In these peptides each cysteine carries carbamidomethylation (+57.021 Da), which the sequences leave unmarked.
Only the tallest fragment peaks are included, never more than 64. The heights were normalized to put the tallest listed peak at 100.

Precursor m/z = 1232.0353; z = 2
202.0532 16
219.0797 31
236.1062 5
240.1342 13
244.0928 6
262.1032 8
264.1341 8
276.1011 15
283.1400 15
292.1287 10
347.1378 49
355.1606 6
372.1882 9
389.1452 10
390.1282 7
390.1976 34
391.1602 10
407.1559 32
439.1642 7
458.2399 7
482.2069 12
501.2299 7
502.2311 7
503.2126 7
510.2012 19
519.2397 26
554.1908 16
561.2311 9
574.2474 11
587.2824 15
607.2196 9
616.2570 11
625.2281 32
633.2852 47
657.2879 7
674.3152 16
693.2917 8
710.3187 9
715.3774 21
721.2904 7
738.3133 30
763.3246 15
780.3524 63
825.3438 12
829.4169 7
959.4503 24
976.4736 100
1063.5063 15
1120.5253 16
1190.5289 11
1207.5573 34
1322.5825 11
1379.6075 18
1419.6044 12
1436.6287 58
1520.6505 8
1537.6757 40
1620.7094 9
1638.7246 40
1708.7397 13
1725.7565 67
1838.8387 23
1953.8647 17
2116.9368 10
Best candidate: AM(ox)QYDLSTTGGN(deam)SGSPVFNEKNE - almost certain
Error: +0.7 ppm
Matched intensity: 92%
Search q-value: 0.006
Ions assigned: 219.08 b2+ | 244.09 y2-H2O+ | 262.10 y2+ | 264.13 int QY-CO | 276.10 int M(ox)Q | 283.14 b3-CH4SO+ | 292.13 int QY | 347.14 b3+ | 372.19 y3-H2O+ | 390.20 y3+ | 391.16 int FNE | 407.16 int QYD | 439.16 int M(ox)QY | 458.24 int PVFN | 482.21 a4+ | 501.23 y4-H2O+ | 510.20 b4+ | 519.24 y4+ | 554.19 int M(ox)QYD | 561.23 b5-CH4SO+ | 587.28 int PVFNE | 607.22 b5-H2O+ | 616.26 y5-NH3+ | 625.23 b5+ | 633.29 y5+ | 674.32 b6-CH4SO+ | 710.32 a6+ | 715.38 int PVFNEK | 721.29 b6-NH3+ | 738.31 b6+ | 763.32 y6-NH3+ | 780.35 y6+ | 825.34 b7+ | 959.45 y8-NH3+ | 976.47 y8+ | 1063.51 y9+ | 1120.53 y10+ | 1190.53 y11-NH3+ | 1207.56 y11+ | 1322.58 y12+ | 1379.61 y13+ | 1419.60 y14-NH3+ | 1436.63 y14+ | 1520.65 y15-NH3+ | 1537.68 y15+ | 1620.71 y16-H2O+ | 1638.72 y16+ | 1708.74 y17-NH3+ | 1725.76 y17+ | 1838.84 y18+ | 1953.86 y19+ | 2116.94 y20+

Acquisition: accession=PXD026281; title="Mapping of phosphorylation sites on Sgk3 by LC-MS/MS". Species of origin: Homo sapiens. Sample conditions: strain: HEK 293T cells (expression host); material: purified recombinant Sgk3 protein; extract: GluC digest. Peptides were generated by digestion with Glu-C. MS used: Q Exactive. Multiply charged fragments may be listed at their singly charged m/z, since the data were charge-deconvoluted.